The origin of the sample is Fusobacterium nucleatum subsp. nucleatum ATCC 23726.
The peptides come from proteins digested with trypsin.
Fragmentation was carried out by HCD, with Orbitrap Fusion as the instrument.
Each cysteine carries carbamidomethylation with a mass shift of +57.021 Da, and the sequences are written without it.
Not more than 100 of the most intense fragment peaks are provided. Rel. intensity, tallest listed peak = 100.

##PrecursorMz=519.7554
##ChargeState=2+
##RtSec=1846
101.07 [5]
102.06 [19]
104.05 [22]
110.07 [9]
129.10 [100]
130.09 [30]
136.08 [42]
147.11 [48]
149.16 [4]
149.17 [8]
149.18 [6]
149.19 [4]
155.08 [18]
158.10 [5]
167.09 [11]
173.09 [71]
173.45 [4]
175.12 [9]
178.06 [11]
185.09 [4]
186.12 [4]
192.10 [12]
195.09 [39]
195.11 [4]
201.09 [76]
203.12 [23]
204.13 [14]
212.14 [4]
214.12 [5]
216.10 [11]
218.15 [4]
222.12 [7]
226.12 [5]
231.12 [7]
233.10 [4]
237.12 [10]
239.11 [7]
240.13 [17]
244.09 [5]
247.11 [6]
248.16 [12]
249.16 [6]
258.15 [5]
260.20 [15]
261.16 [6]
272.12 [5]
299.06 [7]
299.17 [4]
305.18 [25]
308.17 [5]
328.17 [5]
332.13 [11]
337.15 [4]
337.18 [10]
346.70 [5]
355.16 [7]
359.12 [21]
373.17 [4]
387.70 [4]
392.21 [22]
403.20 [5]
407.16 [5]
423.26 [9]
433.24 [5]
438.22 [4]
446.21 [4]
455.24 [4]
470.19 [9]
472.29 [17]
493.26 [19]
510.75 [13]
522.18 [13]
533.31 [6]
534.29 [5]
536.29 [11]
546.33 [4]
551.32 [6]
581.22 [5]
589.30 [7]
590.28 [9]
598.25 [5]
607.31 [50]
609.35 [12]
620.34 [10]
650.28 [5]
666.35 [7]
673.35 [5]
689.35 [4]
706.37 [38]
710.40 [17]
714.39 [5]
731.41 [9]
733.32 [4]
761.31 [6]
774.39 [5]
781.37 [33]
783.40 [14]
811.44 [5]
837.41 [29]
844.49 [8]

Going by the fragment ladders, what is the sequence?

Precursor record: m/z 519.7554 | charge 2+ | neutral mass 1037.496 Da.

The y ladder begins at 19.018 (water plus a proton) and is read from the C-terminus:
y1 147.11: +128.09 = K
y2 260.20: +113.09 = L/I
y3 423.26: +163.06 = Y
y4 551.32: +128.06 = Q
y5 666.35: +115.03 = D
y6 781.37: +115.02 = D
Going from the last y ion to the whole peptide (MH+): 257.13 = maybe A + W, or E + K, or R + T; order not shown

b-ion series, N-terminus onward, starting at 1.007 (a proton):
b2 258.15: +257.14 = maybe E + K, or R + T; order not shown
b3 373.17: +115.02 = D

These singly charged ions give only part of the sequence: [gap 257.14]DDQYLK. L = Leu or Ile.

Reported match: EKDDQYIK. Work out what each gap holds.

257.14 Da is EK, whose residues add up to 257.138.
The whole peptide comes to 1037.503 Da, against 1037.496 measured.

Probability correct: 90%
Peak annotations: 129.10 y1-H2O | 147.11 y1 | 136.08 immonium Y | 781.37 y6 | 130.09 y1-NH3 | 359.12 DDQ internal | 102.06 a1 | 240.13 b2-H2O | 260.20 y2 | 510.75 p-H2O^2 | 522.18 DDQY internal | 423.26 y3 | 470.19 b4-H2O | 355.16 b3-H2O | 666.35 y5 | 551.32 y4 | 761.31 b6-H2O | 533.31 y4-H2O | 598.25 b5-H2O | 534.29 y4-NH3 | 101.07 immonium Q | 258.15 b2 | 407.16 DQY internal | 373.17 b3 | 455.24 y7^2
Probable second peptide in the scan: AEMVNTSTGK [z=2] - 201.09 b2 | 204.13 y2 | 305.18 y3 | 332.13 b3 | 392.21 y4 | 493.26 y5 | 607.31 y6 | 706.37 y7 | 733.32 b7 | 837.41 y8